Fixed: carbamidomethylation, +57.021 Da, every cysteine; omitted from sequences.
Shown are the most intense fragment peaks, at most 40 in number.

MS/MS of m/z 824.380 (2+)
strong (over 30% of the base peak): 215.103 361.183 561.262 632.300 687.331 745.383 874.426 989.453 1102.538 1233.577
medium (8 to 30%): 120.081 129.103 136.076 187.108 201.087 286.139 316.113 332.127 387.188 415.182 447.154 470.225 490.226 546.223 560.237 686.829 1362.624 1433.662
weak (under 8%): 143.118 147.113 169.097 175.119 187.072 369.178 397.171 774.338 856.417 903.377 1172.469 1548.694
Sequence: VDAEMLDEIAAEARD
Chance of being right: 0.99
Mods: none; Molecular formula: C67H110N18O28S; Theoretical neutral mass: 1646.7458 Da; Matched intensity: 81%; Backbone bonds with an ion: 12 of 14; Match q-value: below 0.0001; Source protein: Formate dehydrogenase subunit gamma (EHO51_01445, A0A3G8M0S5); Residues: 143-157
Fragment assignments:
187.072,internal DA
187.108,a(2)
201.087,internal AE
215.103,b(2)
286.139,b(3)
316.113,internal DAE
332.127,internal AEM
361.183,y(3)
387.188,a(4)
397.171,b(4)-H2O
415.182,b(4)
447.154,internal DAEM
490.226,y(4)
546.223,b(5)
561.262,y(5)
632.300,y(6)
745.383,y(7)
774.338,b(7)
856.417,y(8)-H2O
874.426,y(8)
903.377,b(8)
989.453,y(9)
1102.538,y(10)
1233.577,y(11)
1362.624,y(12)
1433.662,y(13)
1548.694,y(14)

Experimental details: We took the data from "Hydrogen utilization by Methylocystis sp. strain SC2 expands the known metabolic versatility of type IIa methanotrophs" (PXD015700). Sample: Methylocystis hydrogenophila. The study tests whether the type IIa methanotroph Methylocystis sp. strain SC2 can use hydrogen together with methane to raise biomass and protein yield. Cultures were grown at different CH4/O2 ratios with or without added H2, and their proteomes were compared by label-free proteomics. Experimental condition: strain: SC2; material: cells. Protease for the digest: trypsin. Source instrument: Q Exactive.